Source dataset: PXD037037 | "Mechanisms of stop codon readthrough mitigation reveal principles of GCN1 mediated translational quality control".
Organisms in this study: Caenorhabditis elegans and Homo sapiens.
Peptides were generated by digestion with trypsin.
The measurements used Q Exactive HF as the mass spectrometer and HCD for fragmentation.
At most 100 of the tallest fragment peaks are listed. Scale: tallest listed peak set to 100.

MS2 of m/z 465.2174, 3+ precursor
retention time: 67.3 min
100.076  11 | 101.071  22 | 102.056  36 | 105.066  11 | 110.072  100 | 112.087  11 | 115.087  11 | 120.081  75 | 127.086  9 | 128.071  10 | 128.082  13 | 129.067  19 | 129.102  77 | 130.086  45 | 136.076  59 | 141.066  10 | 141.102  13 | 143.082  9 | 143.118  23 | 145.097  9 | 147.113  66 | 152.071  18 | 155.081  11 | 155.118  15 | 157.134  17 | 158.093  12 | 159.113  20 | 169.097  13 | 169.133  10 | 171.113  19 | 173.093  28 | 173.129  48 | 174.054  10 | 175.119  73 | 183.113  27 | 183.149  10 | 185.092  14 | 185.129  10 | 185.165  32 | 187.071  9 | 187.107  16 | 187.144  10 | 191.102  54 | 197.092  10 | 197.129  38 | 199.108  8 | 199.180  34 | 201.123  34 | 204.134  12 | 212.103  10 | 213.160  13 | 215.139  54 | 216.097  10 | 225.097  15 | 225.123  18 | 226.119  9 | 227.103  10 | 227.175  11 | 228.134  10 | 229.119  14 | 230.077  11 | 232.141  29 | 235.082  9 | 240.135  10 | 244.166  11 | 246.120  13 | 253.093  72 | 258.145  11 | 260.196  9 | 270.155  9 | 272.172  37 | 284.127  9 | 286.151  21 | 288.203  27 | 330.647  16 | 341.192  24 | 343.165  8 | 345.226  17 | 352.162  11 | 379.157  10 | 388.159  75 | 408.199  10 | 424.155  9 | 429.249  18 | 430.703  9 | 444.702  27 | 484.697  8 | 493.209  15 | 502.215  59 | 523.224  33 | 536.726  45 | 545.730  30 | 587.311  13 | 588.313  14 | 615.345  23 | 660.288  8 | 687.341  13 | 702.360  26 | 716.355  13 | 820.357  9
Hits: {"DHGNVHDLDSLTA": 0.99}
Formula: C57H88N18O23; Monoisotopic mass: 1392.6270 Da; Share of listed intensity explained: 28%; Backbone bonds with an ion: 9 of 12; Order not fixed by the main ion series: D1-H2, G3-N4, T12-A13
Peak annotations: 110.072: imm(H); 388.159: b7^2+; 253.093: b2; 502.215: b9^2+; 191.102: y2; 536.726: b10-H2O^2+; 523.224: b5; 545.730: b10^2+; 173.093: y2-H2O; 444.702: b8^2+; 330.647: b6^2+; 225.097: a2; 493.209: b9-H2O^2+; 352.162: VHD internal; 408.199: HGNV internal; 379.157: b7-H2O^2+; 235.082: b2-H2O; 424.155: b4; 660.288: b6